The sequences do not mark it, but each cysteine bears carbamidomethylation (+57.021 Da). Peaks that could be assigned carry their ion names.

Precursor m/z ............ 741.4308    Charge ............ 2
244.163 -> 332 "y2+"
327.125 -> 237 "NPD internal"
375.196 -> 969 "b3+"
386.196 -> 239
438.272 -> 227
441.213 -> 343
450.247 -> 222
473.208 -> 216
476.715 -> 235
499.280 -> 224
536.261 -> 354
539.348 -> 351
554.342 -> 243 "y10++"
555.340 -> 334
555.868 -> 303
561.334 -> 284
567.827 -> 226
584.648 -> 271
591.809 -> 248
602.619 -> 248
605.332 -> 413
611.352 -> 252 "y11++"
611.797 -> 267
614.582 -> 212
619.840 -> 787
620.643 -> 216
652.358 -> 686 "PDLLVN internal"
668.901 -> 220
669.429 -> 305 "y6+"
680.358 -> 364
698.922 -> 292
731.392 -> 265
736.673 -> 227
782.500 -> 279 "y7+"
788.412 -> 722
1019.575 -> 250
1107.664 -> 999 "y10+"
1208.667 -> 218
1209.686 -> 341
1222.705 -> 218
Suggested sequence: FINPDLLVNVLPK [0.90]
Modified residues: none | Theoretical neutral mass: 1480.8654 Da | Intensity explained: 32% | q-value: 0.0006 | Measured neutral mass: 1480.847 Da | Stretches of unproven order: F1-I2, P4-L6, V8-L11, P12-K13

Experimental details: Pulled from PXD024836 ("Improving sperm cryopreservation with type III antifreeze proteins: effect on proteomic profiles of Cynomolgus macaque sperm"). Sample details: organism: Macaca fascicularis; material: sperm. Protease used: trypsin. Measured on timsTOF Pro.